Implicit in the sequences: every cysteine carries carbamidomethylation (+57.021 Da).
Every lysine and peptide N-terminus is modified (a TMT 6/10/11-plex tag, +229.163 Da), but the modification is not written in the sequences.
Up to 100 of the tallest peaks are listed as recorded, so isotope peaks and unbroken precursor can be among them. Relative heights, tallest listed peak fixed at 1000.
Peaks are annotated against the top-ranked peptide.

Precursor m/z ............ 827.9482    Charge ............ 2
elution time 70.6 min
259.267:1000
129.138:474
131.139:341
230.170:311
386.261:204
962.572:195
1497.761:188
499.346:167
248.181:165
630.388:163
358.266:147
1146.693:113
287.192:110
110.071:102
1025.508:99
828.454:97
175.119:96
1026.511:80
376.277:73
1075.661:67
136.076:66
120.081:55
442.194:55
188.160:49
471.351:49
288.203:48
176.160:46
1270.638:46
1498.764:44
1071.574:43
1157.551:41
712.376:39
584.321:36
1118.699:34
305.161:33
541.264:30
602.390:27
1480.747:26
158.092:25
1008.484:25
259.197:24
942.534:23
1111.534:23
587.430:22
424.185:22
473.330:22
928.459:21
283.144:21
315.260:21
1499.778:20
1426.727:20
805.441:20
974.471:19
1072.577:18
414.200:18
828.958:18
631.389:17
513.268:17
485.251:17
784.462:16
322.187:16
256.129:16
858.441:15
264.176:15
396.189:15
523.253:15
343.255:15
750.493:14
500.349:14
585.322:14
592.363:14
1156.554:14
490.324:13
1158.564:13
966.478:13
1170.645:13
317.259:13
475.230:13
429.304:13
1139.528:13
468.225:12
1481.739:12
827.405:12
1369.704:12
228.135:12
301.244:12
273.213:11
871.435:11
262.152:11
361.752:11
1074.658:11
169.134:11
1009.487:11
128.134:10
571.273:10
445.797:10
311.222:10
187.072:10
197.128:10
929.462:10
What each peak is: {"120.081": "imm(F)", "128.134": "reporter ion", "129.138": "reporter ion", "131.139": "reporter ion", "136.076": "imm(Y)", "158.092": "y(1)-NH3", "175.119": "y(1)", "230.170": "tag ion", "256.129": "internal-PGT", "259.197": "a(1)", "287.192": "b(1)", "305.161": "y(2)-NH3", "322.187": "y(2)", "358.266": "a(2)", "386.261": "b(2)", "442.194": "internal-PGTGE", "468.225": "y(3)-NH3", "471.351": "a(3)", "485.251": "y(3)", "499.346": "b(3)", "500.349": "b(3) isotope", "541.264": "internal-PGTGEV", "584.321": "y(4)", "585.322": "y(4) isotope", "602.390": "a(4)", "630.388": "b(4)", "631.389": "b(4) isotope", "784.462": "b(6)", "871.435": "y(7)", "928.459": "y(8)", "929.462": "y(8) isotope", "942.534": "b(8)", "1008.484": "y(9)-NH3", "1009.487": "y(9)-NH3 isotope", "1025.508": "y(9)", "1026.511": "y(9) isotope", "1071.574": "b(9)", "1072.577": "b(9) isotope", "1139.528": "y(10)-NH3", "1156.554": "y(10)", "1170.645": "b(10)"}
Sequence: GVIMPGTGEVYFR
Confidence: very high, 99%
Alternatives: none in contention
PTMs: only the fixed ones
Chemical formula: C73[13C]4H120N17[15N]O20S
Calculated mass: 1653.8752 Da
Neutral mass: 1653.882 Da
Stretches of unproven order: T7-G8
Probable co-eluting peptide: KYPDLAIIHFDAHTDLR [z=3] - y(2) 288.203, y(6) 712.376, b(2) 750.493, y(7) 827.405, b(4) 962.572, y(8) 974.471, b(5) 1075.661, y(9) 1111.534, b(6) 1146.693

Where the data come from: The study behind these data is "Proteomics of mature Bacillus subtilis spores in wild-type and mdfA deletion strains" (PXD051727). In terms of species, the sample is from Bacillus subtilis PY79. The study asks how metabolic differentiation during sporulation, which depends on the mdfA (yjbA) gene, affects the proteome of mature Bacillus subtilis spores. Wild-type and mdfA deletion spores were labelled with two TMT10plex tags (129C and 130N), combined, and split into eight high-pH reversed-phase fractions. The proteins underwent trypsin digestion. Mass spectrometer: Orbitrap Fusion.